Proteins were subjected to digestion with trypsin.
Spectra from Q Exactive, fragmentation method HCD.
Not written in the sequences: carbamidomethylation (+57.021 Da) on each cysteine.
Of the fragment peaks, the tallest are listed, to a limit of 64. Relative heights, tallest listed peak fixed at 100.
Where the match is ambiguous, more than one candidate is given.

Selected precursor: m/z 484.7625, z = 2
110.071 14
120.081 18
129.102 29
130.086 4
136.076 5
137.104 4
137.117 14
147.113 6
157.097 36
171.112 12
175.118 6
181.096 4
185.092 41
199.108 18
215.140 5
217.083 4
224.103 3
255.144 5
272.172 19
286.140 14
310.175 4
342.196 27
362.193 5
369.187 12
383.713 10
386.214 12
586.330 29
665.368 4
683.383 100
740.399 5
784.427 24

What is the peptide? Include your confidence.
SPTPTVNPR
Confidence: 99%

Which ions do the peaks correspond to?
a2 (157.10) | int PT-CO (171.11) | y1 (175.12) | int PT-H2O (181.10) | b2 (185.09) | int PT (199.11) | y2-NH3 (255.14) | y2 (272.17) | b3 (286.14) | y6++ (342.20) | y3-NH3 (369.19) | y7-H2O++ (383.71) | y3 (386.21) | y5 (586.33) | y6-H2O (665.37) | y6 (683.38) | y7 (784.43)

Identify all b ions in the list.
b2 and b3.